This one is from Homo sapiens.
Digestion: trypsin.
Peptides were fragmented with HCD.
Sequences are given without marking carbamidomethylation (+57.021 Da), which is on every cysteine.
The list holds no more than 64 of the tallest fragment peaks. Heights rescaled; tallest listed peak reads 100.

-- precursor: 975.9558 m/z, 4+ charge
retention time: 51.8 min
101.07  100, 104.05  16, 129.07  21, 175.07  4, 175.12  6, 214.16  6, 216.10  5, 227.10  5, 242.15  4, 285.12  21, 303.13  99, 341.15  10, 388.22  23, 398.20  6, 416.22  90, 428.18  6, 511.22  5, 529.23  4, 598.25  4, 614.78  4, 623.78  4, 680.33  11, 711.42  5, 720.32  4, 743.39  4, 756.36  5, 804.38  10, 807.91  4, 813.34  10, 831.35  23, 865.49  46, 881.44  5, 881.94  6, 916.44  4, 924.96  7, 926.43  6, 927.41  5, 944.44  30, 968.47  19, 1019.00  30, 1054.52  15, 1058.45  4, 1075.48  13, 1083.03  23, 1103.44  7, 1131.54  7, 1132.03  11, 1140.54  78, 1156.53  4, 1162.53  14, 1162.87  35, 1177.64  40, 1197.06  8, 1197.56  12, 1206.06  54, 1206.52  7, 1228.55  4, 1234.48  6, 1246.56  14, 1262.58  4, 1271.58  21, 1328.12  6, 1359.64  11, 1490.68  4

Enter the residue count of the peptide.
Residues: 37.

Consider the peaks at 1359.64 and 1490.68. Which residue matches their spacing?
Taking the difference yields 131.04, in agreement with methionine (M), residue mass 131.04.

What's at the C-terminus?
Residue: arginine (R).

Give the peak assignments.
101.07 imm Q
104.05 imm M
129.07 internal-GA
175.07 b2
175.12 y1
214.16 internal-QI-CO
216.10 internal-SQ
227.10 internal-PE
242.15 internal-QI
285.12 b3-H2O
303.13 b3
341.15 internal-PEN
388.22 a4
398.20 b4-H2O
416.22 b4
428.18 internal-PENS
529.23 internal-PENST
711.42 y6
743.39 y14^2+
756.36 b7
804.38 y23^3+
807.91 y15^2+
865.49 y8
881.44 y16^2+
881.94 y16^2+ M+1
916.44 y17-NH3^2+
924.96 y17^2+
926.43 b9-H2O
927.41 b9-NH3
944.44 b9
968.47 y18^2+
1019.00 y19^2+
1054.52 y20^2+
1083.03 y21^2+
1131.54 y22-H2O^2+
1132.03 y22-NH3^2+
1140.54 y22^2+
1162.53 y33^3+
1162.87 y33^3+ M+1
1177.64 y11
1197.06 y23-H2O^2+
1197.56 y23-NH3^2+
1206.06 y23^2+
1228.55 b12-H2O
1246.56 b12
1262.58 y24-H2O^2+
1271.58 y24^2+
1328.12 y25^2+
1359.64 b13
1490.68 b14

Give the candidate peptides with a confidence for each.
1. SSQIPENSTSSQLMMN(+0.98)GATSSFENGHPSQPGPPQLTR: high, 99%

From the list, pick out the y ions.
y1, y6, y8, y11, y14, y15, y16, y17, y18, y19, y20, y21, y22, y23, y24, y25 and y33.

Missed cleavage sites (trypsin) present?
None present.

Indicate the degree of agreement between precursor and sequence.
We calculate m/z 975.9495, so the error is +6.4 ppm.